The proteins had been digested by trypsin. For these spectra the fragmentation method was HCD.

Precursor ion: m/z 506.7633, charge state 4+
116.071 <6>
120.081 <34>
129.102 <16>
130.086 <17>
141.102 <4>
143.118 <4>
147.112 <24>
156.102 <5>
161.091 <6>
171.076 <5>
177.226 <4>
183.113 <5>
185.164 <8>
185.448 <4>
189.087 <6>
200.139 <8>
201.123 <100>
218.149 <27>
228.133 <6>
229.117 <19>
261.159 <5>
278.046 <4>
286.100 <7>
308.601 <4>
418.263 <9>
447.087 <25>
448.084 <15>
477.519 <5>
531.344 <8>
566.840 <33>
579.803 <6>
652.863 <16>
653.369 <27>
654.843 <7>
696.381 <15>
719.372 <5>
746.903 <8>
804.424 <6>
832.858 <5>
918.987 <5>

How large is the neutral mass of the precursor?
By the relation M = (m/z − 1.00728) × 4, M is 2023.024 Da.

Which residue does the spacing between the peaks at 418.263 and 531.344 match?
That is a gap of 113.081, so it matches leucine or isoleucine (L/I) (residue mass 113.084).

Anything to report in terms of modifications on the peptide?
No reportable modification.

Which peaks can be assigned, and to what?
- 147.11: y1
- 218.15: y2
- 418.26: y4
- 531.34: y5
- 566.84: y10^2
- 652.86: y12^2
- 696.38: y13^2
- 746.90: y14^2
- 804.42: y15^2
- 229.12: b2
- 129.10: y1-H2O
- 130.09: y1-NH3
- 200.14: y2-H2O
- 201.12: a2
- 161.09: internal-TS-CO
- 171.08: internal-TS-H2O
- 189.09: internal-TS
- 120.08: imm(F)

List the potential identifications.
DITSDTSGDFRNALLSLAK (prob. 99%)